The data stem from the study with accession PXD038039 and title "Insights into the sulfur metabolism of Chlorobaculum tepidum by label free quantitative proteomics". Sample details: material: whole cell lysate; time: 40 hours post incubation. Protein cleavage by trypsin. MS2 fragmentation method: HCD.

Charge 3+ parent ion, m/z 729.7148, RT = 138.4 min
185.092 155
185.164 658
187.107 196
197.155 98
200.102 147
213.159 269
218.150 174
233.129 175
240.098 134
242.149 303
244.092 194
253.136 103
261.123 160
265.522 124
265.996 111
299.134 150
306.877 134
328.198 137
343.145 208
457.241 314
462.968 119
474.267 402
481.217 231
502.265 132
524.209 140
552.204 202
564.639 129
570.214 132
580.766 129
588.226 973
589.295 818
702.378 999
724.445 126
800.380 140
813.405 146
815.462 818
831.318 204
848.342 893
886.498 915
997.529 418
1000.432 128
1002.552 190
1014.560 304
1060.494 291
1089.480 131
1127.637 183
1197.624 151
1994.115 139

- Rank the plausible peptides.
  VLPSNSSDPYLQALIDQQAK
Confidence: confident, 99%
Runners-up: none

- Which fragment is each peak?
  y2	218.150
y4	474.267
y5	589.295
y6	702.378
y7	815.462
y8	886.498
y9	1014.560
y10	1127.637
b2	213.159
b8	800.380
b10	1060.494
y3-H2O	328.198
y4-NH3	457.241
y9-NH3	997.529
a2	185.164
internal PS	185.092
internal QA	200.102
internal PY-CO	233.129
internal LQ	242.149
internal DQ	244.092
internal PY	261.123
internal PSN	299.134
internal PYLQ	502.265
internal PSNSSD	588.226

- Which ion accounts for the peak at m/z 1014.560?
  Ion: y9. m/z: 1014.560. Corresponds to the last 9 residues (QALIDQQAK), charge 1+.